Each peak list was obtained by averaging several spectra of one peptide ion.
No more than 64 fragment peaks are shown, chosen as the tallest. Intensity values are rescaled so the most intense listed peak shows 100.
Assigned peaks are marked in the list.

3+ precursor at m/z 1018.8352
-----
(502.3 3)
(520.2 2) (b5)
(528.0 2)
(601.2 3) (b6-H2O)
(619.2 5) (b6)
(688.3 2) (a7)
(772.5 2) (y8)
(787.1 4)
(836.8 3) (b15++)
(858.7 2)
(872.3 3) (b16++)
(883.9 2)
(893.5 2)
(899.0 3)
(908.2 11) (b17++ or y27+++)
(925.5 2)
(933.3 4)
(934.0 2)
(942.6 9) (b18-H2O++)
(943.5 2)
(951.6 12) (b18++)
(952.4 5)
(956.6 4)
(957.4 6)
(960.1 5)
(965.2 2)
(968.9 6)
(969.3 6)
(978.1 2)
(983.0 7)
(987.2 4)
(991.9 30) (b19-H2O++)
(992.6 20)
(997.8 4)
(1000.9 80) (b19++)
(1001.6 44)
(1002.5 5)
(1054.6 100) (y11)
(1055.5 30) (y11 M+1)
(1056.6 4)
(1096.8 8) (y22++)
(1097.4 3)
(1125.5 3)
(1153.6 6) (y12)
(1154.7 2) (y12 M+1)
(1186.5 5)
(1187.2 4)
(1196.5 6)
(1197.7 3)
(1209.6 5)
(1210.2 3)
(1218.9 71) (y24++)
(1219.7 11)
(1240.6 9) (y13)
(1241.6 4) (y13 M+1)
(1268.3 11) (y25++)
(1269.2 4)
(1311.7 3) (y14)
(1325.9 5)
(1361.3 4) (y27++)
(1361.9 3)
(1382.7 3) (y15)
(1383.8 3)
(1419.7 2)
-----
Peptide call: VSM[+15.9949]ADVPM[+15.9949]PYSHPVEAASVPNADVVVAAAK
ID confidence: secure, 99%
Mods: oxidation on M3 and oxidation on M8; Theoretical neutral mass: 3053.4838 Da; Share of listed intensity explained: 66%; Bonds covered: 10 of 29; From protein: Pyruvate dehydrogenase E1 component subunit beta, mitochondrial (pdb1, Q09171); Order not shown by the fragments: V1-M3, A4-D5, P7-M8, P9-E15, P20-A22, D23-K30

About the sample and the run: Sample origin: Schizosaccharomyces pombe. Which fragmentation method? CID. Fragments were measured at unit resolution, so match them within 0.5 m/z.